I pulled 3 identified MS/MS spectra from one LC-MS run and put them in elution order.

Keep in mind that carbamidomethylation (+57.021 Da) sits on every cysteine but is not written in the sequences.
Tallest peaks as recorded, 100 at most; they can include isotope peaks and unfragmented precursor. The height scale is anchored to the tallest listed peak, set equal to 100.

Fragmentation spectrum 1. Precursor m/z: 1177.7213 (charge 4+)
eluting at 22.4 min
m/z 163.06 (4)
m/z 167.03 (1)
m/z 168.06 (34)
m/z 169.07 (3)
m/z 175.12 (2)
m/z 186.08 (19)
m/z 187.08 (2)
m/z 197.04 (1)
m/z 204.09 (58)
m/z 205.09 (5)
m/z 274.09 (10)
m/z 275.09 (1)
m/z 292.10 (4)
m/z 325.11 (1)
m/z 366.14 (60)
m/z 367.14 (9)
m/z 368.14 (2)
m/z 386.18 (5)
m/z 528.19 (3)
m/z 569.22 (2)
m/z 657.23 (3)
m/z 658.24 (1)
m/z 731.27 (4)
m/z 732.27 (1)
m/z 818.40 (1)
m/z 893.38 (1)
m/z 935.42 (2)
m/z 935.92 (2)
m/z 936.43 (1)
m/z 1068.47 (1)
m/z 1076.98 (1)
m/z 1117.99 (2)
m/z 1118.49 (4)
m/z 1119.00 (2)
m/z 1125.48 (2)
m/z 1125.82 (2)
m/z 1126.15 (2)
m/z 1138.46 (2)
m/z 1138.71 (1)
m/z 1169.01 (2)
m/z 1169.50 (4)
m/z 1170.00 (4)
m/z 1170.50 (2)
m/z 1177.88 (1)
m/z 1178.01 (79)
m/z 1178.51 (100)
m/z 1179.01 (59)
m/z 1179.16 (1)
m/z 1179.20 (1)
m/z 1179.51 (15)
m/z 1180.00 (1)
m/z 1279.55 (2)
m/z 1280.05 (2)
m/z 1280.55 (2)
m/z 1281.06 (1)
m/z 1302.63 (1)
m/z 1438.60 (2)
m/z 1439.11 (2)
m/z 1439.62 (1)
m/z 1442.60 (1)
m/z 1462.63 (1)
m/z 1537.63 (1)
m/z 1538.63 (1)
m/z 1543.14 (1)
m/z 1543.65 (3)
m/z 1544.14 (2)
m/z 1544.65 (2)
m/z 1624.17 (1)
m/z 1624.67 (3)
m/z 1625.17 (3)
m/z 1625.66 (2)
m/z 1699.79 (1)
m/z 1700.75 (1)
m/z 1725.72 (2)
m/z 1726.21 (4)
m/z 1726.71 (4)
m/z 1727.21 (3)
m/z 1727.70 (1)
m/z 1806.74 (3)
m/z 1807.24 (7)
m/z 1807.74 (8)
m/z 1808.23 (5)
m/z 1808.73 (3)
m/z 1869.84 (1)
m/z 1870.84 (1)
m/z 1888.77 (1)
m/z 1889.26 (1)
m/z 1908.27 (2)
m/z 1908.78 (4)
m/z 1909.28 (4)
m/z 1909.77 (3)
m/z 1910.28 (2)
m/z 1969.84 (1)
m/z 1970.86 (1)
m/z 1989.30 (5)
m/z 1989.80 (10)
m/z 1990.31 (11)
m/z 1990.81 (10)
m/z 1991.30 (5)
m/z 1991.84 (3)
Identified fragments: 175.12 (y1); 386.18 (b3); 1537.63 (b13); 168.06 (HexNAc-2H2O oxonium); 186.08 (HexNAc-H2O oxonium); 204.09 (HexNAc oxonium); 366.14 (HexHexNAc oxonium); 528.19 (Hex2HexNAc oxonium); 1279.55 (Y2++); 169.07 (HexNAc-2H2O oxonium 13C); 187.08 (HexNAc-H2O oxonium 13C); 205.09 (HexNAc oxonium 13C); 367.14 (HexHexNAc oxonium 13C); 368.14 (HexHexNAc oxonium 13C2); 1280.05 (Y2++ 13C); 1280.55 (Y2++ 13C2); 1281.06 (Y2++ 13C3); 1538.63 (b13 13C)
Interpretation: RNDAGSYECEIQNPASANR carrying about 2556 Da of N-glycan of unsettled composition
Posterior probability: 90%

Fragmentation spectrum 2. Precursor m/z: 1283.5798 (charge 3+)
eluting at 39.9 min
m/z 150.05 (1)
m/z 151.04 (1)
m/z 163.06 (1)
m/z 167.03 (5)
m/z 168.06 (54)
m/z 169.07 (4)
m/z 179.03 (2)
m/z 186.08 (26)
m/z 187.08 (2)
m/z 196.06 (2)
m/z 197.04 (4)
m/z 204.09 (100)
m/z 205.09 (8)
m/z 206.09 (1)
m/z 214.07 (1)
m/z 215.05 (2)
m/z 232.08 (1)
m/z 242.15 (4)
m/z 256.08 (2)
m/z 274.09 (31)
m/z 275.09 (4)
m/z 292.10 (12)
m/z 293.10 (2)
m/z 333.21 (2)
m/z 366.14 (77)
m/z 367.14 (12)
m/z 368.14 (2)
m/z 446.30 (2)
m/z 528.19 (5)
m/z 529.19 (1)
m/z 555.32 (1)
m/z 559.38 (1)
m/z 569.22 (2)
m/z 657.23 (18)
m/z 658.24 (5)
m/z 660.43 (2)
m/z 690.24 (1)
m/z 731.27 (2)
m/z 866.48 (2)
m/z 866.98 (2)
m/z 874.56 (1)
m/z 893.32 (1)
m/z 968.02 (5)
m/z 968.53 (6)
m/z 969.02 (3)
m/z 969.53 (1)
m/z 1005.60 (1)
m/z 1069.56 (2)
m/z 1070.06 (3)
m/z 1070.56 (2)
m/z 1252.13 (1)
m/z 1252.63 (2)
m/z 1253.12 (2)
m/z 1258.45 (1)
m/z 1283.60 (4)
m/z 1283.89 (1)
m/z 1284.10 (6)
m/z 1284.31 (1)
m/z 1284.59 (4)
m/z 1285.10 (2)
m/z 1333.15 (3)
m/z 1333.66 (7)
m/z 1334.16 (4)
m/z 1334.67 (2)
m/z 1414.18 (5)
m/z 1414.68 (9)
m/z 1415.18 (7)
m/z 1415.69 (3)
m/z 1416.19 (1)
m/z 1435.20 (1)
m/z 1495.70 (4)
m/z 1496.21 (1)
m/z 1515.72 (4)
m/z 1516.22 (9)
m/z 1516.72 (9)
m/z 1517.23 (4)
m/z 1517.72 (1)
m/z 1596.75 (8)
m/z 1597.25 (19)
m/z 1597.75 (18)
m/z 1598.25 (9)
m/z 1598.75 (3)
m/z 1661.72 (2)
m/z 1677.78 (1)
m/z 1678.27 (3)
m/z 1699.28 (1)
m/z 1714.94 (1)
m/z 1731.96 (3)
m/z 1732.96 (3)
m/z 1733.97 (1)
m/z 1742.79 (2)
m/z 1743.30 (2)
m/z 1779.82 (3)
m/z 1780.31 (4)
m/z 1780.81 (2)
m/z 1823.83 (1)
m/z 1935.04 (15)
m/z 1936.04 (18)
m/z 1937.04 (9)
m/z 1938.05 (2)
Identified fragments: 333.21 (y3); 446.30 (y4); 559.38 (y5); 660.43 (y6); 874.56 (y8); 1005.60 (y9); 242.15 (b2); 168.06 (HexNAc-2H2O oxonium); 186.08 (HexNAc-H2O oxonium); 204.09 (HexNAc oxonium); 274.09 (NeuAc-H2O oxonium); 292.10 (NeuAc oxonium); 366.14 (HexHexNAc oxonium); 528.19 (Hex2HexNAc oxonium); 657.23 (HexHexNAcNeuAc oxonium); 866.48 (Y0++); 968.02 (Y1++); 1069.56 (Y2++); 1731.96 (Y0); 1935.04 (Y1); 169.07 (HexNAc-2H2O oxonium 13C); 187.08 (HexNAc-H2O oxonium 13C); 205.09 (HexNAc oxonium 13C); 206.09 (HexNAc oxonium 13C2); 275.09 (NeuAc-H2O oxonium 13C); 293.10 (NeuAc oxonium 13C); 367.14 (HexHexNAc oxonium 13C); 368.14 (HexHexNAc oxonium 13C2); 529.19 (Hex2HexNAc oxonium 13C); 658.24 (HexHexNAcNeuAc oxonium 13C); 866.98 (Y0++ 13C); 968.53 (Y1++ 13C); 969.02 (Y1++ 13C2); 969.53 (Y1++ 13C3); 1070.06 (Y2++ 13C); 1070.56 (Y2++ 13C2); 1732.96 (Y0 13C); 1733.97 (Y0 13C2); 1936.04 (Y1 13C); 1937.04 (Y1 13C2); 1938.05 (Y1 13C3)
Interpretation: LQLSNGN(+2116.76)MTLTLLSVK
Posterior probability: 90%
Modifications: an N-glycan of composition HexNAc5Hex5NeuAc1 on N7
Calculated monoisotopic mass: 3847.7165 Da
Intensity explained: 68%
Cleavages seen: 7 of 15

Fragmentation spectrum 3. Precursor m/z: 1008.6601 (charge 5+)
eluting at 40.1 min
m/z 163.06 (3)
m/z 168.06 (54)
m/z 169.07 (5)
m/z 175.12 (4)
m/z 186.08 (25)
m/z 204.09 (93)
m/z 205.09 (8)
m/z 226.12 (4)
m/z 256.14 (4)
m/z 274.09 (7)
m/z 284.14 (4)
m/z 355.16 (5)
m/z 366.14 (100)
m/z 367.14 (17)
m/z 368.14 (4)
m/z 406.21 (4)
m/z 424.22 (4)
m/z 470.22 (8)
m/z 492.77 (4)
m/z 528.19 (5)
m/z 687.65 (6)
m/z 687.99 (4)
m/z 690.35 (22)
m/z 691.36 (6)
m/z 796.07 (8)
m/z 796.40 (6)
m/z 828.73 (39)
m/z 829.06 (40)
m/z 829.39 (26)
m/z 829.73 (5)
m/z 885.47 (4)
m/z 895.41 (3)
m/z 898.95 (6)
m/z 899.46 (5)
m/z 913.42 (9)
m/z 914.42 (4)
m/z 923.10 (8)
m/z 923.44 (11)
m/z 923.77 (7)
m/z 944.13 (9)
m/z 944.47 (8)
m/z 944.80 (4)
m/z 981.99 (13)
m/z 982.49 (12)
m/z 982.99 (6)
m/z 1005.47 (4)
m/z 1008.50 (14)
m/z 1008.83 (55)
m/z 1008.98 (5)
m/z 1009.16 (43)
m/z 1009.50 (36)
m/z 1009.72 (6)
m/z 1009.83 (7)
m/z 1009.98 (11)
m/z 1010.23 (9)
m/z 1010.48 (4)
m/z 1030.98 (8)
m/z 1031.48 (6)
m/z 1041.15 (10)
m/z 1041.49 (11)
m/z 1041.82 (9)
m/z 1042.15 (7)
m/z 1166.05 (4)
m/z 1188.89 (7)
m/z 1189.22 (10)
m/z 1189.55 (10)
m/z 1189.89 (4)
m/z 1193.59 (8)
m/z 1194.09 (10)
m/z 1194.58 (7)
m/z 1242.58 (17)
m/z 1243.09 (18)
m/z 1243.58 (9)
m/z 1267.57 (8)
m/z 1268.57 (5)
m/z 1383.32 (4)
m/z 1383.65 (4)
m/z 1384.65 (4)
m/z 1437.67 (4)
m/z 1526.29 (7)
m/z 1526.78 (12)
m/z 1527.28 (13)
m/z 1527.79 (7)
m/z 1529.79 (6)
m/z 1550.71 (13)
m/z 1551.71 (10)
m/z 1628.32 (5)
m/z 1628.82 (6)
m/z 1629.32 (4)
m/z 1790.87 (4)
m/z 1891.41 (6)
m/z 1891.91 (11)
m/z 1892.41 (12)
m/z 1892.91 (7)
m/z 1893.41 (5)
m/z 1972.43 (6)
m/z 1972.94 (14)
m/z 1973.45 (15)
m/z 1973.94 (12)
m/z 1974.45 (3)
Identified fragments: 175.12 (y1); 885.47 (b8); 492.77 (b9++); 1529.79 (b14); 168.06 (HexNAc-2H2O oxonium); 186.08 (HexNAc-H2O oxonium); 204.09 (HexNAc oxonium); 366.14 (HexHexNAc oxonium); 528.19 (Hex2HexNAc oxonium); 1193.59 (Y4+++); 1526.29 (Y1++); 169.07 (HexNAc-2H2O oxonium 13C); 205.09 (HexNAc oxonium 13C); 367.14 (HexHexNAc oxonium 13C); 368.14 (HexHexNAc oxonium 13C2); 1526.78 (Y1++ 13C); 1527.28 (Y1++ 13C2); 1527.79 (Y1++ 13C3)
Interpretation: RSDSVILNVLYGPDAPTISPLNTSYR with an N-glycan of about 2191 Da, composition not settled
Posterior probability: 90%

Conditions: Tissue samples come in paired C and N pieces from nine donors (G2–G10), possibly cancer and adjacent normal tissue. Plasma and RB samples were processed in triplicate with additional pretreatment variants (SMSC, RPR). For digestion, trypsin was used. Precursors were fragmented using HCD.